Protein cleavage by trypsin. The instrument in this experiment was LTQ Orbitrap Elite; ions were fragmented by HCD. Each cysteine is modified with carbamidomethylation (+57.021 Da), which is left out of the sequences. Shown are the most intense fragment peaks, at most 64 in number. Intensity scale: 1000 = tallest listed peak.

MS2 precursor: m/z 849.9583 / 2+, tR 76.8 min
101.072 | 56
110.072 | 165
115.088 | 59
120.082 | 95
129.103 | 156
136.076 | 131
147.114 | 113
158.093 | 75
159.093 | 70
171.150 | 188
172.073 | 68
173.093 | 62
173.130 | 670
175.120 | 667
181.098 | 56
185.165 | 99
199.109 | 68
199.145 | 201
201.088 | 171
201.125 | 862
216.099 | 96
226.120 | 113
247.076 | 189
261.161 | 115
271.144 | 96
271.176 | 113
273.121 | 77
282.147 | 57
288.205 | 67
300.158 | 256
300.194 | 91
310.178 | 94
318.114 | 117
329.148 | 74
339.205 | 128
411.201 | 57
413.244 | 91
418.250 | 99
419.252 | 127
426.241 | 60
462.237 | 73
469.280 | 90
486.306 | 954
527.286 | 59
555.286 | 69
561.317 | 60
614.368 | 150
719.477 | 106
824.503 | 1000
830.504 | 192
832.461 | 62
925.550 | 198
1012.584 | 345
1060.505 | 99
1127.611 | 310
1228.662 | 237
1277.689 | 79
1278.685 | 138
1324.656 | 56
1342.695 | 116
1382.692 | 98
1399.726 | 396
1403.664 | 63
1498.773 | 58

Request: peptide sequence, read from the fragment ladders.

Taking the precursor at m/z 849.9583 with its charge of 2+, we get a neutral mass of 1697.902 Da.

The y-ion series, read from the C-terminus, with a start of 19.018 (water plus a proton):
y1 175.120: +156.102 = R
y2 288.205: +113.085 = L/I
y4 486.306: +198.101 = a gap that may be P + T (this step gives no order)
y5 614.368: +128.062 = Q
y7 824.503: +210.135 = a gap that may be L/I + P (this step gives no order)
y8 925.550: +101.047 = T
y9 1012.584: +87.034 = S
y10 1127.611: +115.027 = D
y11 1228.662: +101.051 = T
y12 1342.695: +114.033 = N
y13 1399.726: +57.031 = G
The gap from the last y ion to the whole peptide (MH+) is 299.18, which corresponds to a gap that may be L/I + W (this step gives no order)

b ladder from the N-terminus, baseline proton = 1.007:
b2 201.125: +200.118 = a gap that may be L/I + S, or T + V (this step gives no order)
b3 300.194: +99.069 = V

Together the steps give (200.118 Da)VGNTDST(210.135 Da)Q(198.101 Da)LR, with each open stretch written as its mass. Read L as L or I.

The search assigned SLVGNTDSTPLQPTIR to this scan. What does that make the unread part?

- SL: calculated 200.116, observed 200.118
- PL: calculated 210.137, observed 210.135
- PT: calculated 198.100, observed 198.101
Peptide mass: 1697.895 Da (calculated).

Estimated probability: 0.99
Fragment ions: 175.120 is y1, 288.205 is y2, 486.306 is y4, 614.368 is y5, 824.503 is y7, 925.550 is y8, 1012.584 is y9, 1127.611 is y10, 1228.662 is y11, 1342.695 is y12, 1399.726 is y13, 201.125 is b2, 300.194 is b3, 158.093 is y1-NH3, 271.176 is y2-NH3, 469.280 is y4-NH3, 1382.692 is y13-NH3, 339.205 is b4-H2O, 555.286 is b6-NH3, 173.130 is a2, 172.073 is internal GN, 181.098 is internal TP-H2O, 199.109 is internal TP, 216.099 is internal NT, 226.120 is internal QP, 271.144 is internal VGN, 273.121 is internal GNT, 101.072 is Imm-Q